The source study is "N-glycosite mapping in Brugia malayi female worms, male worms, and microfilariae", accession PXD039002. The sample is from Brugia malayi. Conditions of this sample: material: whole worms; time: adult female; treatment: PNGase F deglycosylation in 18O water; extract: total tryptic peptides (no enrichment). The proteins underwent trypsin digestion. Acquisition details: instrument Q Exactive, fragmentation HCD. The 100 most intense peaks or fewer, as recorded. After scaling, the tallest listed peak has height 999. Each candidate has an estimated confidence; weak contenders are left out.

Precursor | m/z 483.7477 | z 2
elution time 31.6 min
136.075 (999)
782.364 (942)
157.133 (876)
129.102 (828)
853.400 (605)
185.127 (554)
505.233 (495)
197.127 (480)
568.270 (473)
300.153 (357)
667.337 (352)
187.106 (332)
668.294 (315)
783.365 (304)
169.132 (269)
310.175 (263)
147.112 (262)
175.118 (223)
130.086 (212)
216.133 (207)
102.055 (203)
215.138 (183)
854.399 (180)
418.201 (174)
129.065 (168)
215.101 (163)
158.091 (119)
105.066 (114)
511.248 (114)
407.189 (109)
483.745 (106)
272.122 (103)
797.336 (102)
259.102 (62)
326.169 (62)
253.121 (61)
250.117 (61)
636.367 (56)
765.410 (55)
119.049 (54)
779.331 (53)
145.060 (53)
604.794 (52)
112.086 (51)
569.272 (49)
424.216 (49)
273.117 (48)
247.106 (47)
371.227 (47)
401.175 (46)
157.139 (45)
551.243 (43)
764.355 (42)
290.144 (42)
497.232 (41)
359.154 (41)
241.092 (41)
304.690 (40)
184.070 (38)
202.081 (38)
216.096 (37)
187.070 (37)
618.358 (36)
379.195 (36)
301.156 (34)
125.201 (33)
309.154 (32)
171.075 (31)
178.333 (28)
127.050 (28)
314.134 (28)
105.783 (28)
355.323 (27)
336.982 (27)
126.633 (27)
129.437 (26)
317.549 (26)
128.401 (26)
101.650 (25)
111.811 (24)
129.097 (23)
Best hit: IADVGSNYK
Match confidence: high
Formula: C42H67N11O15
Precursor mass error: -1.0 ppm
Source protein: Bm3368, isoform a (Bm3368, A0A0J9XWM0)
Residues: 479-487
Taxon: Brugia malayi
Measured neutral mass: 965.481 Da
Order not fixed by the main ion series: none
Assigned peaks: internal-GS-H2O 127.050; y1-H2O 129.102; y1-NH3 130.086; imm(Y) 136.075; internal-GS 145.060; y1 147.112; a2 157.133; internal-SN-H2O 184.070; b2 185.127; internal-AD 187.070; internal-DV-CO 187.106; internal-SN 202.081; internal-DV 215.101; internal-GSN-H2O 241.092; internal-GSN 259.102; internal-DVG 272.122; b3 300.153; b3 isotope 301.156; y2 310.175; internal-DVGS 359.154; y3-NH3 407.189; y8-H2O++ 418.201; y3 424.216; precursor++ 483.745; y4 511.248; y5-NH3 551.243; y5 568.270; y5 isotope 569.272; y6 667.337; y7-H2O 764.355; y7 782.364; y7 isotope 783.365; y8 853.400; y8 isotope 854.399